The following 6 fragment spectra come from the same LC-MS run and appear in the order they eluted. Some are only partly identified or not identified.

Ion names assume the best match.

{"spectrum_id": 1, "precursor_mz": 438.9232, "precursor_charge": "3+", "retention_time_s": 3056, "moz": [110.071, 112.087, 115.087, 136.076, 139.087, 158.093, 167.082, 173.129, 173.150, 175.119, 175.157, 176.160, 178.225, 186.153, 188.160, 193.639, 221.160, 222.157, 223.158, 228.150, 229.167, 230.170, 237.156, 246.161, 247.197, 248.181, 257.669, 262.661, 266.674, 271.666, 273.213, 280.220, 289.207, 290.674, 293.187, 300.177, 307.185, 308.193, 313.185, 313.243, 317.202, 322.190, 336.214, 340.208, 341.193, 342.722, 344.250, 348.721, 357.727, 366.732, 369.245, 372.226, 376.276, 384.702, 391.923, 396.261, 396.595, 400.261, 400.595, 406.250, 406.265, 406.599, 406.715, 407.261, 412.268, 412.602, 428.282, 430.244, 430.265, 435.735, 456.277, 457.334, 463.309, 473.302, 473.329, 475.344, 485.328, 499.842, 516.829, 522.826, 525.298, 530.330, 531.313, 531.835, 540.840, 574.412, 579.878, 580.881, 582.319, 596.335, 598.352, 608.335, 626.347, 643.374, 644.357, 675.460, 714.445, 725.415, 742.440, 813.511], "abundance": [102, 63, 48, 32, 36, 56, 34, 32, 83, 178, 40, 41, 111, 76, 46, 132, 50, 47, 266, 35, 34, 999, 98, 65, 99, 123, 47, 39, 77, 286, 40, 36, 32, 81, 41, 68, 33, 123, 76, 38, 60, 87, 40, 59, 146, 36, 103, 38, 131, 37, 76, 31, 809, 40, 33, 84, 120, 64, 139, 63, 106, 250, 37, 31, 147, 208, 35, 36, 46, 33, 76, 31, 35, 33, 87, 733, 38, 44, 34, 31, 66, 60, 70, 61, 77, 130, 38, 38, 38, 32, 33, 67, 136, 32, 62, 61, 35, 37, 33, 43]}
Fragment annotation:
376.28 y(1)+ +K(tmt)
475.34 y(2)+ +V
574.41 y(3)+ +V
675.46 y(4)+ +T
193.64 b(1)++ +(tmt)-R
473.30 b(2)+ +S
237.16 b(2)++
457.33 y(2)-H2O+
456.28 b(2)-NH3+
228.15 b(2)-H2O++
271.67 b(3)-H3PO4++
643.37 b(4)-H3PO4+
322.19 b(4)-H3PO4++
742.44 b(5)-H3PO4+
406.27 precursor-H3PO4+++
112.09 immonium R-NH3
230.17 tag ion
Best hit: (tmt)-RSS(ph)TVVK(tmt) 0.95
Modifications: a TMT 6/10/11-plex tag on the N-terminus, phosphorylation on S3 and a TMT 6/10/11-plex tag on K7; Matched intensity: 40%; Backbone bonds with an ion: 6 of 6

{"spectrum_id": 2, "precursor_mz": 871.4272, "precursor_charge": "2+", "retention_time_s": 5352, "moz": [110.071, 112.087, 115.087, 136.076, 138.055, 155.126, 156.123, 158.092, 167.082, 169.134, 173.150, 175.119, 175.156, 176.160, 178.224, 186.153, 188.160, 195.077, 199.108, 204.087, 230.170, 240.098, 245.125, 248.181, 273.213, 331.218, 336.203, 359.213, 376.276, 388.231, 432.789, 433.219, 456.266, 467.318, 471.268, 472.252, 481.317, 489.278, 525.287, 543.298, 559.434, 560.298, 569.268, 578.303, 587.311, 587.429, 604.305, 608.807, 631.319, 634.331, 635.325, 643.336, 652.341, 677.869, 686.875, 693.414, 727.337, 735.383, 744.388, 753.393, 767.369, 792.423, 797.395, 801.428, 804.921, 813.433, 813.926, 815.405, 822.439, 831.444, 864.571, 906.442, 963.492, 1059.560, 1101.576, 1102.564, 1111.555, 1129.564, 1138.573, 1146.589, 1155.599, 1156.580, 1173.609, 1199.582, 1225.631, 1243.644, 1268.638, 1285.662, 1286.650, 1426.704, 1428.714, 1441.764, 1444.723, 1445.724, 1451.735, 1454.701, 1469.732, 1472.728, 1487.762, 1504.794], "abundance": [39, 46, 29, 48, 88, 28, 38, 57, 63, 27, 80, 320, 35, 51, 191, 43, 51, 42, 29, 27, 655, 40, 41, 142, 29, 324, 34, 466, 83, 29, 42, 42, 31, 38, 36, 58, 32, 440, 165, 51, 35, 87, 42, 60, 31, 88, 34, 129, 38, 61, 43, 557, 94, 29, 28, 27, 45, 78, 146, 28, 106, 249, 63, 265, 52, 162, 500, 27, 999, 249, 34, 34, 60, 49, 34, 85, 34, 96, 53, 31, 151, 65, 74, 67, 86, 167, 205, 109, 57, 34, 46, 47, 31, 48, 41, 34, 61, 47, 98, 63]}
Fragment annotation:
175.12 y(1)+ +R
489.28 y(4)+ +NLS
604.31 y(5)+ +D
767.37 y(6)+ +Y
560.30 y(9)++ +PVR
359.21 b(1)+ +(tmt)-E
456.27 b(2)+ +P
158.09 y(1)-NH3+
245.13 y(2)-NH3+
471.27 y(4)-H2O+
472.25 y(4)-NH3+
906.44 y(7)-NH3+
1101.58 y(9)-H2O+
1102.56 y(9)-NH3+
1285.66 y(11)-H3PO4+
643.34 y(11)-H3PO4++
525.29 b(3)-H3PO4+
1155.60 b(8)-H3PO4+
578.30 b(8)-H3PO4++
635.33 b(9)-H3PO4++
735.38 b(11)-H3PO4++
331.22 a(1)+
822.44 precursor-H3PO4++
631.32 internal PVRYD
112.09 immonium R-NH3
136.08 immonium Y
230.17 tag ion
Best hit: (tmt)-EPS(ph)PVRYDNLSR 0.99
Modifications: a TMT 6/10/11-plex tag on the N-terminus and phosphorylation on S3; Matched intensity: 49%; Backbone bonds with an ion: 7 of 11

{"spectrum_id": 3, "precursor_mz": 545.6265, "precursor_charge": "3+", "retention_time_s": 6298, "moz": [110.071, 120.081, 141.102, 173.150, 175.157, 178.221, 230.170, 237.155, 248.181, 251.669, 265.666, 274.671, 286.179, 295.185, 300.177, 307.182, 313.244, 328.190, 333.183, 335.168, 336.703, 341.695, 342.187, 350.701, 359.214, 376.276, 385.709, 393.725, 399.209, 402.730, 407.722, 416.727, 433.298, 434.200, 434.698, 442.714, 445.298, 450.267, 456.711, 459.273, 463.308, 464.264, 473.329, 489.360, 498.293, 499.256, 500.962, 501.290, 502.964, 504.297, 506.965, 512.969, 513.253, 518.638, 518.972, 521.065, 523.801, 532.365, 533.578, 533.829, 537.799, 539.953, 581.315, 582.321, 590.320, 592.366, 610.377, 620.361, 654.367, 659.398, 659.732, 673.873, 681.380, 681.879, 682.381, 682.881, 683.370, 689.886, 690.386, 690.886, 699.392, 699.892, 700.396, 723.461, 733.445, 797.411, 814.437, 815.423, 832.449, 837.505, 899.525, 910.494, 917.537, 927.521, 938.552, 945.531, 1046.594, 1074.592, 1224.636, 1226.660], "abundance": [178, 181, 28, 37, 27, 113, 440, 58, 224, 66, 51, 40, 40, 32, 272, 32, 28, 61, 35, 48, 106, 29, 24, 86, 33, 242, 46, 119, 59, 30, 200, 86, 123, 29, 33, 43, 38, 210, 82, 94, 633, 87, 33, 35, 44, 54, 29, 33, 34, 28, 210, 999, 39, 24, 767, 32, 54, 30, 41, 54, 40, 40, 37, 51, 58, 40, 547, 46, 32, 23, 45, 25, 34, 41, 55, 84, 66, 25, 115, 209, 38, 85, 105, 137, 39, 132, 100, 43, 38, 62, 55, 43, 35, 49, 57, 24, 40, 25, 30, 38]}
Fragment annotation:
376.28 y(1)+ +K(tmt)
463.31 y(2)+ +S
610.38 y(3)+ +F
723.46 y(4)+ +L
837.51 y(5)+ +N
938.55 y(6)+ +T
237.16 b(2)++ +(tmt)-SR
265.67 b(3)++ +G
456.71 b(6)++ +S(ph)TN
513.25 b(7)++ +L
445.30 y(2)-H2O+
592.37 y(3)-H2O+
300.18 b(4)-H3PO4++
700.40 b(5)-H3PO4+
350.70 b(5)-H3PO4++
814.44 b(6)-H3PO4+
407.72 b(6)-H3PO4++
927.52 b(7)-H3PO4+
464.26 b(7)-H3PO4++
1074.59 b(8)-H3PO4+
537.80 b(8)-H3PO4++
581.32 b(9)-H3PO4++
512.97 precursor-H3PO4+++
539.95 precursor-NH3+++
120.08 immonium F
230.17 tag ion
Best hit: (tmt)-SRGS(ph)TNLFSK(tmt) 0.95
Modifications: a TMT 6/10/11-plex tag on the N-terminus, phosphorylation on S4 and a TMT 6/10/11-plex tag on K10; Matched intensity: 48%; Backbone bonds with an ion: 8 of 9

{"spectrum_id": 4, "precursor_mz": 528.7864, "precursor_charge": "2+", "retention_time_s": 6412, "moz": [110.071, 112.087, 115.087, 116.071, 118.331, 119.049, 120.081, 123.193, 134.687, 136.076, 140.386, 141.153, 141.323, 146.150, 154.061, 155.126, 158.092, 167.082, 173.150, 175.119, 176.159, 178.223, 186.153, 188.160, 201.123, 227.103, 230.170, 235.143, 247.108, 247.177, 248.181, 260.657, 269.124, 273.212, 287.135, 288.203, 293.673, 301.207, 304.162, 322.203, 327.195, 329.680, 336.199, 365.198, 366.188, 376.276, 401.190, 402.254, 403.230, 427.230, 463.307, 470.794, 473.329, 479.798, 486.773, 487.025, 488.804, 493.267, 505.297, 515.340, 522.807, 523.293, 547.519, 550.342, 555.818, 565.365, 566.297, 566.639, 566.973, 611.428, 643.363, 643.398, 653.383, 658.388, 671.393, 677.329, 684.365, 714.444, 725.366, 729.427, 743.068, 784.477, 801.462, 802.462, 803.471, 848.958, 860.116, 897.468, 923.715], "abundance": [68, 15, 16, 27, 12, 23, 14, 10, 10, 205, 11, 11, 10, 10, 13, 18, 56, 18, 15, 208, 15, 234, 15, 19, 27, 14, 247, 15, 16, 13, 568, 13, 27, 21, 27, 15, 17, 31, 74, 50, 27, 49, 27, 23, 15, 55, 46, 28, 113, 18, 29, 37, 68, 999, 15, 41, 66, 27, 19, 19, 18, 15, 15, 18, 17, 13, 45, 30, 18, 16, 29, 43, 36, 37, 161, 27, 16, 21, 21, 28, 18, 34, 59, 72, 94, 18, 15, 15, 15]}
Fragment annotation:
175.12 y(1)+ +R
288.20 y(2)+ +I
301.21 b(1)+ +(tmt)-A
402.25 b(2)+ +T
515.34 b(3)+ +L
158.09 y(1)-NH3+
658.39 y(6)-H3PO4+
671.39 b(5)-H3PO4+
784.48 b(6)-H3PO4+
273.21 a(1)+
479.80 precursor-H3PO4++
112.09 immonium R-NH3
230.17 tag ion
Best hit: (tmt)-ATLSS(ph)IR 0.60; else (tmt)-ATLS(ph)SIR 0.40

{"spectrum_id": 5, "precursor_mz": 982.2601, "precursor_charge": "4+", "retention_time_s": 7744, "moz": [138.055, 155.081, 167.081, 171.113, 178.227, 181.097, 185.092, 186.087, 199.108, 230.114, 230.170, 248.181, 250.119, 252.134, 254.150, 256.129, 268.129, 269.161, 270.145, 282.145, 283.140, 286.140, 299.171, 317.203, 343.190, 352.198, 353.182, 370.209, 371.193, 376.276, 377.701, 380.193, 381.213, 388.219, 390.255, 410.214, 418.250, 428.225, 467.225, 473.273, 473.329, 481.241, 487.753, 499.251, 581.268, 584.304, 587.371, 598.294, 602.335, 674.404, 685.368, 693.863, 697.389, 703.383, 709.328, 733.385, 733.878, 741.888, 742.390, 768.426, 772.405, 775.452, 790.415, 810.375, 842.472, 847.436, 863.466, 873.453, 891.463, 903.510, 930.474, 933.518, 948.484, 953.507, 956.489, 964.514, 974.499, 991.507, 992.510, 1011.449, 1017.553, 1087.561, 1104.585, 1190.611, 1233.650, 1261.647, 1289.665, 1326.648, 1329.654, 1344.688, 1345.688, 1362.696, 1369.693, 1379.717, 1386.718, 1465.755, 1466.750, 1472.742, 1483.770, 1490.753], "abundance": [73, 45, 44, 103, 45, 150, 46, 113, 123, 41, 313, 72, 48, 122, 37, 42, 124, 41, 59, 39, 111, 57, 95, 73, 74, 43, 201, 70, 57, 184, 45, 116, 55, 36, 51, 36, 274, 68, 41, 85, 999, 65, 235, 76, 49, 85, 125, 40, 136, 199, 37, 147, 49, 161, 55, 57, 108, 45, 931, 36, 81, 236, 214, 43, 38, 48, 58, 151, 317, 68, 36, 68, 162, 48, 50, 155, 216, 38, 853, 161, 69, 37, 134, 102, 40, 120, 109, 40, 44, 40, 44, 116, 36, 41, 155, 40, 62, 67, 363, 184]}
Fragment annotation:
376.28 y(1)+ +K(tmt)
473.33 y(2)+ +P
587.37 y(3)+ +N
674.40 y(4)+ +S
775.45 y(5)+ +T
903.51 y(6)+ +Q
1017.55 y(7)+ +N
1104.59 y(8)+ +S
1289.67 y(10)+ +GQ
1386.72 y(11)+ +P
693.86 y(11)++
1483.77 y(12)+ +P
742.39 y(12)++
317.20 b(1)+ +(tmt)-S
418.25 b(2)+ +T
602.34 b(4)+ +PS
703.38 b(5)+ +T
790.42 b(6)+ +S
891.46 b(7)+ +T
992.51 b(8)+ +T
1190.61 b(10)+ +PT
1261.65 b(11)+ +A
1362.70 b(12)+ +T
1490.75 b(13)+ +Q
1087.56 y(8)-NH3+
1369.69 y(11)-NH3+
1465.76 y(12)-H2O+
1466.75 y(12)-NH3+
733.39 y(12)-H2O++
733.88 y(12)-NH3++
685.37 b(5)-H2O+
772.41 b(6)-H2O+
873.45 b(7)-H2O+
974.50 b(8)-H2O+
1344.69 b(12)-H2O+
1472.74 b(13)-H2O+
390.26 a(2)+
863.47 a(7)+
964.51 a(8)+
1233.65 a(11)+
155.08 internal PG
167.08 internal PS-H2O
171.11 internal LG
181.10 internal TP-H2O
185.09 internal PS
186.09 internal GQ
199.11 internal TP
230.11 internal TQ
252.13 internal PPG
268.13 internal TPS-H2O
270.15 internal PTA
283.14 internal GQP
286.14 internal TPS
299.17 internal LGQ
370.21 internal GQLA
371.19 internal TPTA
380.19 internal GQPP
467.23 internal PPGQS
499.25 internal PTATQ
581.27 internal PPGQSN
584.30 internal PTSLGQ
230.17 tag ion
1345.69 b(12)-H2O+ M+1
Best hit: (tmt)-STPSTSTTPTATQPTSLGQLAGQPPGQSNQTSNPK(tmt) 0.99
Modifications: a TMT 6/10/11-plex tag on the N-terminus and a TMT 6/10/11-plex tag on K35; Matched intensity: 80%; Backbone bonds with an ion: 22 of 34

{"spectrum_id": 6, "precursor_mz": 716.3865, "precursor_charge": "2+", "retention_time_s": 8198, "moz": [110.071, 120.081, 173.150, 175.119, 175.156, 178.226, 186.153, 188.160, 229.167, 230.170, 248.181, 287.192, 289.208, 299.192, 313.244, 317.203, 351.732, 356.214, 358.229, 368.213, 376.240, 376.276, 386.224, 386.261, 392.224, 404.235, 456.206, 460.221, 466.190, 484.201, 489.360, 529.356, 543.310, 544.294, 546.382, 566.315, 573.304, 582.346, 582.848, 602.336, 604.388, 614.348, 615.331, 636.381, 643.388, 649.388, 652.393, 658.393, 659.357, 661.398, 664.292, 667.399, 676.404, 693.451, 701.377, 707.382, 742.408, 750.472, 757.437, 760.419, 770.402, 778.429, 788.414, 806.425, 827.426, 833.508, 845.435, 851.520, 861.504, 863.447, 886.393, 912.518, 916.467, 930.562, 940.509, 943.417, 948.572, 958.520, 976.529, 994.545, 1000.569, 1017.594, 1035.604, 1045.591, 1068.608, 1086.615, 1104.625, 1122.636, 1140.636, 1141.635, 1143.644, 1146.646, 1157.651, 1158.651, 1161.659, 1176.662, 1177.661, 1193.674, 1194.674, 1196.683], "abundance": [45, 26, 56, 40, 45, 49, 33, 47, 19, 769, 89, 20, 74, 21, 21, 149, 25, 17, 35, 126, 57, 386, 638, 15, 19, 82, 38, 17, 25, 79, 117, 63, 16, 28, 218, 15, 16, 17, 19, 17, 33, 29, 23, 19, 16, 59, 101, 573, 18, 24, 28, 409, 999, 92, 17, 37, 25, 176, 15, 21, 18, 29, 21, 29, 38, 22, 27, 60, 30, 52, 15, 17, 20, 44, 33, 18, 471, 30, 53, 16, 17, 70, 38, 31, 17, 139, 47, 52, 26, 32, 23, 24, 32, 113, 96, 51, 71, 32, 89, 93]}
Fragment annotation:
376.28 y(1)+ +K(tmt)
489.36 y(2)+ +I
546.38 y(3)+ +G
693.45 y(4)+ +F
750.47 y(5)+ +G
851.52 y(6)+ +T
948.57 y(7)+ +P
317.20 b(1)+ +(tmt)-S
484.20 b(2)+ +S(ph)
886.39 b(6)+
943.42 b(7)+ +G
529.36 y(3)-NH3+
833.51 y(6)-H2O+
930.56 y(7)-H2O+
1017.59 y(8)-H3PO4+
386.22 b(2)-H3PO4+
466.19 b(2)-H2O+
664.29 b(4)-H2O+
788.41 b(6)-H3PO4+
845.44 b(7)-H3PO4+
958.52 b(8)-H3PO4+
289.21 a(1)+
456.21 a(2)+
667.40 precursor-H3PO4++
707.38 precursor-H2O++
460.22 internal PTGFG
573.30 internal PTGFGI
120.08 immonium F
230.17 tag ion
Best hit: (tmt)-SS(ph)PTGFGIK(tmt) 0.98
Modifications: a TMT 6/10/11-plex tag on the N-terminus, phosphorylation on S2 and a TMT 6/10/11-plex tag on K9; Matched intensity: 49%; Backbone bonds with an ion: 8 of 8

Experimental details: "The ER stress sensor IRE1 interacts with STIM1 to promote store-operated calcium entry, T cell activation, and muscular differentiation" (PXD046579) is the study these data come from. The biological material was derived from Mus musculus. Conditions of this sample: strain: mouse embryonic fibroblasts; material: cells; medium: 25 mM glucose medium; extract: Fe-NTA phosphopeptide enrichment; mixed genotypes: IRE1 knockout and IRE1 knockout with IRE1-HA re-expression. Proteolysis was carried out with trypsin. Fragmentation was carried out by HCD, with Orbitrap Fusion Lumos as the instrument.